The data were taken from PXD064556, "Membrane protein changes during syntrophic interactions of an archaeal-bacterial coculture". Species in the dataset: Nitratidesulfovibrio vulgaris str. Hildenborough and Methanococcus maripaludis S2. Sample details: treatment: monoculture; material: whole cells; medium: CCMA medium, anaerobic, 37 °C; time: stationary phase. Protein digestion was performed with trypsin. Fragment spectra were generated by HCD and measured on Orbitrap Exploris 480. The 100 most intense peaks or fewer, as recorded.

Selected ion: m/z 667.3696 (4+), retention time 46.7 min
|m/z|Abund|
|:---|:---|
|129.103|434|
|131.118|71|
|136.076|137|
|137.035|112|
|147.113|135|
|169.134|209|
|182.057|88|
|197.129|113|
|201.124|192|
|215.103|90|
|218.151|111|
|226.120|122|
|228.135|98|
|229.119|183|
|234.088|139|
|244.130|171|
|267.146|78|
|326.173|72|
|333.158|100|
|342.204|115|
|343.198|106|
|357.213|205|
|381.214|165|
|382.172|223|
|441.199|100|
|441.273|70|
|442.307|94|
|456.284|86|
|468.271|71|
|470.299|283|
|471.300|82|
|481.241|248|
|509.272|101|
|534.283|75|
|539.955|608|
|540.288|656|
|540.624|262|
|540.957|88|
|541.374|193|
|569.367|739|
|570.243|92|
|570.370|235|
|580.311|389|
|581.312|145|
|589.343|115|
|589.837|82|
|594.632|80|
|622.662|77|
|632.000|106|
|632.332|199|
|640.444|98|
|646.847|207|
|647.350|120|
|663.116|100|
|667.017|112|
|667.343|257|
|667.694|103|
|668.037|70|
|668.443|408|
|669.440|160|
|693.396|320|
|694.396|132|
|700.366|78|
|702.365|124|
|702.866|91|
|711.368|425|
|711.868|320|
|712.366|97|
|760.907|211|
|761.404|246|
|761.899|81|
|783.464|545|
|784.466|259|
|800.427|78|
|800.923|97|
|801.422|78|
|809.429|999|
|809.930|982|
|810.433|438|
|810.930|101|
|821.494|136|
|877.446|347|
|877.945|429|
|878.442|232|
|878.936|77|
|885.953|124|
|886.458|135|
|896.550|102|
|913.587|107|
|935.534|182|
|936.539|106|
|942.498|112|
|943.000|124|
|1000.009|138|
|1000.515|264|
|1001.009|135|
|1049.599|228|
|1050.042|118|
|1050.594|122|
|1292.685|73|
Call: KDILVVDLH[+15.9949]PVEDEINKLAQYAK - 0.90
Chemical formula: C120H196N30O38; Monoisotopic mass: 2665.4327 Da; Mass error: +6.2 ppm; Share of listed intensity explained: 84%; Backbone bonds with an ion: 19 of 22; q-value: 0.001; Source protein: Tetrahydromethanopterin S-methyltransferase subunit B (mtrB, Q6LWZ1); Protein's organism: Methanococcus maripaludis; Stretches of unproven order: K1-D2, D13-I15
Identified fragments:
129.103 y_1-H2O
136.076 imm. Y
147.113 y_1
169.134 PV-CO internal
197.129 PV internal
201.124 y_2-NH3
215.103 VD internal
218.151 y_2
226.120 b_2-H2O
228.135 IN internal
229.119 DI internal
244.130 b_2
267.146 LH[+15.9949] internal
326.173 PVE internal
342.204 DIL internal
357.213 b_3
381.214 y_3
382.172 DLH[+15.9949] internal
441.199 PVED internal
441.273 DILV internal
468.271 y_8 2+
470.299 b_4
471.300 b_4 M+1
481.241 VDLH[+15.9949] internal
509.272 y_4
539.955 y_14 3+
540.288 y_14 3+ M+1
540.624 y_14 3+ M+2
540.957 y_14 3+ M+3
541.374 a_5
569.367 b_5
570.243 PVEDE internal
570.370 b_5 M+1
580.311 y_5
581.312 y_5 M+1
646.847 y_11 2+
647.350 y_11 2+ M+1
663.116 precursor-NH3 4+
693.396 y_6
694.396 y_6 M+1
702.365 y_12-H2O 2+
702.866 y_12-H2O 2+ M+1
711.368 y_12 2+
711.868 y_12 2+ M+1
712.366 y_12 2+ M+2
760.907 y_13 2+
761.404 y_13 2+ M+1
761.899 y_13 2+ M+2
783.464 b_7
784.466 b_7 M+1
800.427 y_14-H2O 2+
800.923 b_14-H2O 2+
801.422 b_14-H2O 2+ M+1
809.429 y_14 2+
809.930 y_14 2+ M+1
810.433 y_14 2+ M+2
810.930 y_14 2+ M+3
821.494 y_7
877.446 y_15-NH3 2+
877.945 y_15-NH3 2+ M+1
878.442 y_15-NH3 2+ M+2
878.936 y_15-NH3 2+ M+3
885.953 y_15 2+
886.458 y_15 2+ M+1
896.550 b_8
935.534 y_8
936.539 y_8 M+1
942.498 y_16 2+
943.000 y_16 2+ M+1
1000.009 y_17 2+
1000.515 y_17 2+ M+1
1001.009 y_17 2+ M+2
1049.599 b_9
1050.594 b_9 M+1
1292.685 y_11